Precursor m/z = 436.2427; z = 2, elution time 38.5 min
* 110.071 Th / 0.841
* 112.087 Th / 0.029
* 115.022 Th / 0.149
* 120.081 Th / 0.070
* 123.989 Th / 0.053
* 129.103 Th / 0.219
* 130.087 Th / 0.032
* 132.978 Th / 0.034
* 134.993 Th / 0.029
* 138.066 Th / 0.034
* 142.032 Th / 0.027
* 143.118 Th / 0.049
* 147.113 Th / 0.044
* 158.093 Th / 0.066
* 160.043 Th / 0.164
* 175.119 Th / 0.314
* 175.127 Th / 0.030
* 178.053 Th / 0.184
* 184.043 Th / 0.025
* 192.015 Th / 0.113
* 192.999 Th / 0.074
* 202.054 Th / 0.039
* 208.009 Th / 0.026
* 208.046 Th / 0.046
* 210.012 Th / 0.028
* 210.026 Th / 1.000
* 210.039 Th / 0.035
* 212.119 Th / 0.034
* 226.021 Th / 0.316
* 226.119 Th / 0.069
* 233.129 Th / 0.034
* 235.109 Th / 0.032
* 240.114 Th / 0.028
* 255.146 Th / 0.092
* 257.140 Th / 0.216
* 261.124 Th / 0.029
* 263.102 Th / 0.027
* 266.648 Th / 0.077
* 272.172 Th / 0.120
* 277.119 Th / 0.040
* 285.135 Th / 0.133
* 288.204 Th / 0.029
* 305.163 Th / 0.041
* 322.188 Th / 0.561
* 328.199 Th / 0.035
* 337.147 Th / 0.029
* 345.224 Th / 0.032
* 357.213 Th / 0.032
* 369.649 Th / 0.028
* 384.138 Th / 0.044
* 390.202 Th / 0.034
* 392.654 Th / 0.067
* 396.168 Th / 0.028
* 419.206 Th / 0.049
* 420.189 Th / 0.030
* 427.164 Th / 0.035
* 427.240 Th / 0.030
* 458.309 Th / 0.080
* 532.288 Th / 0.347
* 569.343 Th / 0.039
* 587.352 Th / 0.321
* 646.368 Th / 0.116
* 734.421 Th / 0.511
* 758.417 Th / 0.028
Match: HFEILGR
Reliability: 98%
Mods: none
Calculated mass: 870.4712 Da
Backbone bonds with an ion: 5 of 6
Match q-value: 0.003
Order not fixed by the main ion series: L5-G6
Fragment annotation: 110.07 (immonium H) | 112.09 (immonium R-NH3) | 120.08 (immonium F) | 158.09 (y(1)-NH3) | 175.12 (y(1)) | 257.14 (a(2)) | 285.14 (b(2)) | 328.20 (y(3)-NH3) | 345.22 (y(3)) | 390.20 (int FEI) | 396.17 (b(3)-H2O) | 427.24 (p-H2O 2+) | 458.31 (y(4)) | 569.34 (y(5)-H2O) | 587.35 (y(5)) | 734.42 (y(6))

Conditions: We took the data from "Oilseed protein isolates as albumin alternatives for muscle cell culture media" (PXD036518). Recorded for this sample: organism: Glycine max; material: soybean protein isolate; extract: alkaline extraction, acid precipitation, soluble at pH 7.2, ultrafiltration 3 kDa. Proteolytic enzyme: trypsin. Setup: Orbitrap Exploris 480, HCD.